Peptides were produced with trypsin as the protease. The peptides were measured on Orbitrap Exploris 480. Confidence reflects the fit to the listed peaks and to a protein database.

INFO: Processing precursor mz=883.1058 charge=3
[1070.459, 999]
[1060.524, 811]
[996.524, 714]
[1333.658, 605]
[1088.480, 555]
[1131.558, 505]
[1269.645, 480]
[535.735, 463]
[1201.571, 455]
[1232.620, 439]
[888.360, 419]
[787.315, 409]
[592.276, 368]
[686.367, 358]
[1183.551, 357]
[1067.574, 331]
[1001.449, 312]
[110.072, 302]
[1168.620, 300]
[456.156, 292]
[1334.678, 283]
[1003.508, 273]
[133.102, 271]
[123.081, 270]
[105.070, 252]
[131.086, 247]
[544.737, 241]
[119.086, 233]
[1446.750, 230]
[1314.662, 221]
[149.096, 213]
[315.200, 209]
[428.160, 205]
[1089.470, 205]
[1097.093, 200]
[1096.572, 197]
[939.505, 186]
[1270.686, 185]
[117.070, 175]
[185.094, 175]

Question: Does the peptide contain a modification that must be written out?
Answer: Yes, the following: acetylation on the N-terminus, oxidation on M1 and oxidation on M18.

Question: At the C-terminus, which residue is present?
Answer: Lysine, i.e. K.

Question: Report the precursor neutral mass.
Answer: Take the m/z, subtract 1.00728, multiply what remains by 3, and you get 2646.296 Da.

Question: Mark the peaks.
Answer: {"b9-H2O": 1070.459, "y9": 1060.524, "y12": 1333.658, "b9": 1088.480, "y10": 1131.558, "b9-H2O++": 535.735, "b10": 1201.571, "y11": 1232.620, "b7": 888.360, "b6": 787.315, "b10-H2O++": 592.276, "y5": 686.367, "b10-H2O": 1183.551, "y10-CH4SO": 1067.574, "b8": 1001.449, "H immonium": 110.072, "y11-CH4SO": 1168.620, "b3": 456.156, "y8": 1003.508, "b9++": 544.737, "y13": 1446.750, "b11": 1314.662, "a3": 428.160, "y20++": 1096.572, "y8-CH4SO": 939.505}

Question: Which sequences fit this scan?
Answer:
  [Acetyl]-M[Oxidation]EHPAYTLSLLTTAGGLM[Oxidation]GYYRK: 0.90

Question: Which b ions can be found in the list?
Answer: b3, b6, b7, b8, b9, b10 and b11.

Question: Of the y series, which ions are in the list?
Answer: y5, y8, y9, y10, y11, y12, y13 and y20.